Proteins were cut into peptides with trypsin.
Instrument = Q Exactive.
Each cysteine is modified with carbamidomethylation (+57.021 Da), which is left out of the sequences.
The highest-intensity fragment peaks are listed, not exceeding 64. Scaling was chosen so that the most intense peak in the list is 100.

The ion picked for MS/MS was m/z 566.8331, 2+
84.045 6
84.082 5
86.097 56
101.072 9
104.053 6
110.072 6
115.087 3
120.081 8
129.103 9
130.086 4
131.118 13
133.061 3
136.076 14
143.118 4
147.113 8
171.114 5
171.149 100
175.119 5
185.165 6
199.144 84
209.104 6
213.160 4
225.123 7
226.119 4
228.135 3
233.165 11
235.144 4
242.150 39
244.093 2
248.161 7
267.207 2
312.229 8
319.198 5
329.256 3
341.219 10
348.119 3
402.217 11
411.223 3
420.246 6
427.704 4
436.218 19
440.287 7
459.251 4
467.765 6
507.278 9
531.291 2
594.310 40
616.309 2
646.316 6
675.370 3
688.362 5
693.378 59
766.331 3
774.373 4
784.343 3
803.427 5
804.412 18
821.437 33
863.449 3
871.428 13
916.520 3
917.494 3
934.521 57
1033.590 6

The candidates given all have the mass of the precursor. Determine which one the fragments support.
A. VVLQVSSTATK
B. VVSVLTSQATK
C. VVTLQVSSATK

Option: A; peptide: VVLQVSSTATK. Matched b and y ions by option: 15 for A, 7 for B and 7 for C.

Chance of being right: 0.99
Peak annotations:
84.045 Q-NH3 immonium
84.082 K-NH3 immonium
86.097 L/I immonium
101.072 Q immonium
129.103 y1-H2O
130.086 y1-NH3
147.113 y1
171.149 a2
185.165 int. VL-CO
199.144 b2
213.160 int. VL
228.135 int. QV
242.150 int. LQ
248.161 y2
312.229 b3
319.198 y3
341.219 int. VLQ
402.217 y8-H2O++
411.223 y8++
420.246 y4
440.287 b4
459.251 y9-NH3++
467.765 y9++
507.278 y5
594.310 y6
675.370 y7-H2O
693.378 y7
803.427 y8-H2O
804.412 y8-NH3
821.437 y8
916.520 y9-H2O
917.494 y9-NH3
934.521 y9
1033.590 y10
Likely co-fragmented peptide: FIPQDVQER, 2+, precursor 566.29. Ions: y1 175.119, y4 531.291, y5 646.316, y6 774.373, y7 871.428